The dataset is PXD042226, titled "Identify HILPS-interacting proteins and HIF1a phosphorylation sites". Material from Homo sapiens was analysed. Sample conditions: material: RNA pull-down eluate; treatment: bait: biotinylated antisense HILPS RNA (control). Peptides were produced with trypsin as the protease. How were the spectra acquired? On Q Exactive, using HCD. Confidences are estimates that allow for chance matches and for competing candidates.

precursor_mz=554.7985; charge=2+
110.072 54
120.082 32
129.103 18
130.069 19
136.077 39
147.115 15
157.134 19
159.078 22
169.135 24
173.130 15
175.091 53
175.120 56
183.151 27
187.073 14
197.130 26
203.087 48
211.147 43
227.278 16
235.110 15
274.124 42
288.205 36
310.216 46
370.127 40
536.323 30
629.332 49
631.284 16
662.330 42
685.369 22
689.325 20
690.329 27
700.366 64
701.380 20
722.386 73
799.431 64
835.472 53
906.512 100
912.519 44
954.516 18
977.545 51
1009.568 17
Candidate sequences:
* MAALE(+57.02)VYVR (0.90)
Modifications: carbamidomethylation on E5 | Molecular formula: C49H81N13O14S | Explained intensity: 38% | Protein match: Acetyl-CoA carboxylase 1 (ACACA, Q13085) | Species: Homo sapiens
Annotation: [(175.12, "y1 +R"), (536.32, "y4 +VYV"), (722.39, "y5 +E(+57.02)"), (835.47, "y6 +L"), (906.51, "y7 +A"), (977.55, "y8 +A"), (203.09, "b2 +MA"), (274.12, "b3 +A"), (175.09, "a2"), (136.08, "imm Y")]